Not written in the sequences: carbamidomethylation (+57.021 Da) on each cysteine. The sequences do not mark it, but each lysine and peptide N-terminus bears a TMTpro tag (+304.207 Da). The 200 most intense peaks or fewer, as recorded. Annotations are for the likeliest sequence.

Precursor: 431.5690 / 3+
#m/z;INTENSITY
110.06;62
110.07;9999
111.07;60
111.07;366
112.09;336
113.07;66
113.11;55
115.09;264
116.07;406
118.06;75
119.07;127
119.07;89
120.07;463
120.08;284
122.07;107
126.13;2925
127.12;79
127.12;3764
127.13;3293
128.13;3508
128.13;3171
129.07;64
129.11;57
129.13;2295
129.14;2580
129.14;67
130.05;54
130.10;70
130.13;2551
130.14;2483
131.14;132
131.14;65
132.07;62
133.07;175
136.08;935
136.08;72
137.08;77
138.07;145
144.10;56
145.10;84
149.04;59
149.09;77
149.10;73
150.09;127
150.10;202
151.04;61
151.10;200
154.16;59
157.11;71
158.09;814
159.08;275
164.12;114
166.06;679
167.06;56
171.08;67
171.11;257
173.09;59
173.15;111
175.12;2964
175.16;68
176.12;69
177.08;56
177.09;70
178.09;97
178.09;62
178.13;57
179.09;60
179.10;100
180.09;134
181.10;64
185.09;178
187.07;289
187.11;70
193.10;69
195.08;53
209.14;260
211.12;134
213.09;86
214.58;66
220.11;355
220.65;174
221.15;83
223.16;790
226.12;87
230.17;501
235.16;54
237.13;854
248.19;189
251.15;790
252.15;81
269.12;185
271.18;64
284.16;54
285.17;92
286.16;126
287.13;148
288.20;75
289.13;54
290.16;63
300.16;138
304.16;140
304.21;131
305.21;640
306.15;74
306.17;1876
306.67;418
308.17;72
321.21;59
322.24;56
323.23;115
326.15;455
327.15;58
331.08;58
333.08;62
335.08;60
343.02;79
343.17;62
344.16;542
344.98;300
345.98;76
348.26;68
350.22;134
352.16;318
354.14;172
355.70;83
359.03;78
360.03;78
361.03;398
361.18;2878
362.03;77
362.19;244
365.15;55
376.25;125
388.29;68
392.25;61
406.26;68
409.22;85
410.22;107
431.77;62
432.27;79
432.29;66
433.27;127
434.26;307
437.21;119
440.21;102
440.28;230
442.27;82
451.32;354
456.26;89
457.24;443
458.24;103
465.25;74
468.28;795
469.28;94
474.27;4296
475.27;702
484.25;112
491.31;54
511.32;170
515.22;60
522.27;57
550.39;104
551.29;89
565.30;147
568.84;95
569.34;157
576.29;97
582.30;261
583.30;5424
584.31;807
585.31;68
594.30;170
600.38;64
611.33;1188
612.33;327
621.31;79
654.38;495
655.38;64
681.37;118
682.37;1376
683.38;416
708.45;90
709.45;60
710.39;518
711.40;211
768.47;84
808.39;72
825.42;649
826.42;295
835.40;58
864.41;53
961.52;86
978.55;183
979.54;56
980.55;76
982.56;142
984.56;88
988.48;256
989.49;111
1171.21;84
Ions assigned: y1 (175.12) | y2 (304.16) | y3 (361.18) | y4 (474.27) | y5 (611.33) | y5²⁺ (306.17) | y6 (710.39) | y6²⁺ (355.70) | y7 (825.42) | b1 (468.28) | b2 (583.30) | b3 (682.37) | b4²⁺ (410.22) | y1-H2O (157.11) | y1-NH3 (158.09) | y2-NH3 (287.13) | y3-H2O (343.17) | y3-NH3 (344.16) | y4-H2O (456.26) | y4-NH3 (457.24) | y5-NH3 (594.30) | y7-NH3 (808.39) | b2-H2O (565.30) | a1 (440.28) | a3 (654.38) | GE-CO internal (159.08) | LG internal (171.11) | GE internal (187.07) | VH-CO internal (209.14) | HL-CO internal (223.16) | VH internal (237.13) | HL internal (251.15) | LGE internal (300.16) | HLG internal (308.17) | VHL internal (350.22) | DVH internal (352.16) | HLGE internal (437.21) | DVHL internal (465.25) | imm. H (110.07) | imm. R-NH3 (112.09) | imm. R (129.11) | imm. Y (136.08) | intact tag (305.21) | reporter (126.13) | reporter (127.12) | reporter (127.12) | reporter (127.13) | reporter (128.13) | reporter (128.13) | reporter (129.13) | reporter (129.14) | reporter (129.14) | reporter (130.13) | reporter (130.14) | reporter (131.14) | reporter (131.14) | imm. H isotope (111.07) | imm. Y isotope (137.08) | y1 isotope (176.12) | HL internal isotope (252.15) | y5²⁺ isotope (306.67) | y3 isotope (362.19) | y4-NH3 isotope (458.24) | b1 isotope (469.28) | y4 isotope (475.27) | b2 isotope (584.31) | b2 2nd isotope (585.31) | y5 isotope (612.33) | a3 isotope (655.38) | b3 isotope (683.38) | y6 isotope (711.40) | y7 isotope (826.42)
Ranking:
- YDVHLGER, probability 99%
Molecular formula: C51[13C]7H90N14[15N]2O17
Calculated mass: 1291.6845 Da
Error: +0.5 ppm
Explained intensity: 83%
Measured neutral mass: 1291.685 Da

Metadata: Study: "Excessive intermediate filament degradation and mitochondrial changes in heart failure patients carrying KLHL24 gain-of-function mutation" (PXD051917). The sample was prepared from Homo sapiens. Peptides were generated by digestion with trypsin. Acquired on Orbitrap Exploris 480 with HCD.